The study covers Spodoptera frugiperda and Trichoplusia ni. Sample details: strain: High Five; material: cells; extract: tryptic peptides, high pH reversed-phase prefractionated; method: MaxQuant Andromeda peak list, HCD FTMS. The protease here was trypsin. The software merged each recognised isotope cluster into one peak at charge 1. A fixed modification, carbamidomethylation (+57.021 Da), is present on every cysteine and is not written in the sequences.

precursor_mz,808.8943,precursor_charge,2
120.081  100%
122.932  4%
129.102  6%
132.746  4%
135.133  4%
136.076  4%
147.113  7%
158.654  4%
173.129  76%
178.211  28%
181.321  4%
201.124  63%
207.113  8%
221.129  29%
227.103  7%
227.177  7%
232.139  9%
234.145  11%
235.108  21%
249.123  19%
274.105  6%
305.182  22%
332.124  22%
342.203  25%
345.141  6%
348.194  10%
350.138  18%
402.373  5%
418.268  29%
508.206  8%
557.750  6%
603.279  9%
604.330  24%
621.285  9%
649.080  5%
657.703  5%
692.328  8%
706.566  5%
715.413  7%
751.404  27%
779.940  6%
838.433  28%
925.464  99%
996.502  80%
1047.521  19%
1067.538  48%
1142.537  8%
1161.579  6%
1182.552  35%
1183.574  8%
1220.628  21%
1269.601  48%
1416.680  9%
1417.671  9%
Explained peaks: 147.113 y1 +K, 234.145 y2 +S, 305.182 y3 +A, 418.268 y4 +I, 604.330 y6 +GE, 751.404 y7 +F, 838.433 y8 +S, 925.464 y9 +S, 996.502 y10 +A, 1067.538 y11 +A, 1182.552 y12 +N(deam), 1269.601 y13 +S, 1416.680 y14 +F, 201.124 b2 +SL, 348.194 b3 +F, 621.285 b6 +SN(deam)A, 692.328 b7 +A, 129.102 y1-H2O, 603.279 b6-H2O, 173.129 a2, 207.113 FS-CO internal, 235.108 FS internal, 274.105 SN(deam)A internal, 332.124 FSN(deam)-H2O internal, 345.141 SN(deam)AA internal, 350.138 FSN(deam) internal, 120.081 imm. F
Assignment: SLFSN(deam)AASSFGEIASK, 0.99
Mods: deamidation on N5
Monoisotopic mass: 1615.7730 Da
Share of listed intensity explained: 75%
Bond coverage: 13 of 15
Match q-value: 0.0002
Protein match: E3 SUMO-protein ligase RanBP2-like (LOC113492734, A0A7E5VD10)
Position in protein: 2444-2459
Species: Trichoplusia ni
Order not shown by the fragments: S1-L2, G11-E12